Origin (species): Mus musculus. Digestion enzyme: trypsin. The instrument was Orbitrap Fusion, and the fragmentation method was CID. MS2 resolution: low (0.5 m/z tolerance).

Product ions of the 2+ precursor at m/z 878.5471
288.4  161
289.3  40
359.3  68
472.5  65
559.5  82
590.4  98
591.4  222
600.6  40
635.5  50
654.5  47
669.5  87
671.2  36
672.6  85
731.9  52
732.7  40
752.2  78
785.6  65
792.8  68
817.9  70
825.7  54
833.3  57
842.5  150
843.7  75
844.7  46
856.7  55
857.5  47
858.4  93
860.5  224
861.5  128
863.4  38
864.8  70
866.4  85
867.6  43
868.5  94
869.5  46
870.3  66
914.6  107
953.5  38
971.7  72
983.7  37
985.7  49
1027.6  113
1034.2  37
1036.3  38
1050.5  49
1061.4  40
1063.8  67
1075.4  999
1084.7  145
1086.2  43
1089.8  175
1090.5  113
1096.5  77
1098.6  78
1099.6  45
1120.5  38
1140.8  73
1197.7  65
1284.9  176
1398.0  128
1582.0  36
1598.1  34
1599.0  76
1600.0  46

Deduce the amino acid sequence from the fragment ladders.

With m/z 878.5471 and charge 2+, the precursor has a neutral mass of 1755.080 Da.

Series: y; read from: C-terminus; start: water plus a proton (19.018):
y2 288.4: +269.4 = a gap, perhaps L/I + R
y? 842.5: +554.1 = an open gap
y? 971.7: +129.2 = E
y? 1084.7: +113.0 = L/I
y? 1284.9: +200.2 = a gap, perhaps A + E, or L/I + S, or T + V
y? 1398.0: +113.1 = L/I
Step from the last y ion to MH+: 358.1 = E with the terminal +229.16

b series, read from the N-terminus, starting from a proton (1.007):
b1 359.3: +358.3 = E with the terminal +229.16
b3 559.5: +200.2 = a gap, perhaps A + E, or L/I + S, or T + V
b4 672.6: +113.1 = L/I
b5 785.6: +113.0 = L/I
b6 914.6: +129.0 = E
b7 1027.6: +113.0 = L/I
b8 1140.8: +113.2 = L/I
b? 1582.0: +441.2 = an open gap
Beyond the last b ion, up to the whole peptide (MH+, less water): 156.1 = R

The complement of y 1284.9 lies 87.3 from b 559.5: S
The complement of y 288.4 lies 327.9 from b 1140.8: an open gap
The complement of y 288.4 lies 113.3 from b 1582.0: L/I

From these steps alone: [TMT6plex]-ELSLLELL[gap 327.9]LR. L stands for leucine or isoleucine, which have the same mass.

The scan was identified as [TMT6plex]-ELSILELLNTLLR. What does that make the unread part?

327.9 Da is NTL, whose residues add up to 328.175.
Total: 1755.071 Da calculated, 1755.080 Da from the precursor.

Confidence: almost certain
Annotated peaks: 288.4 = y2; 359.3 = b1; 559.5 = b3; 590.4 = y10-H2O 2+; 654.5 = b4-H2O; 672.6 = b4; 785.6 = b5; 825.7 = y7-NH3; 842.5 = y7; 843.7 = y7 iso1; 914.6 = b6; 971.7 = y8; 1027.6 = b7; 1084.7 = y9; 1140.8 = b8; 1284.9 = y11; 1398.0 = y12; 1582.0 = b12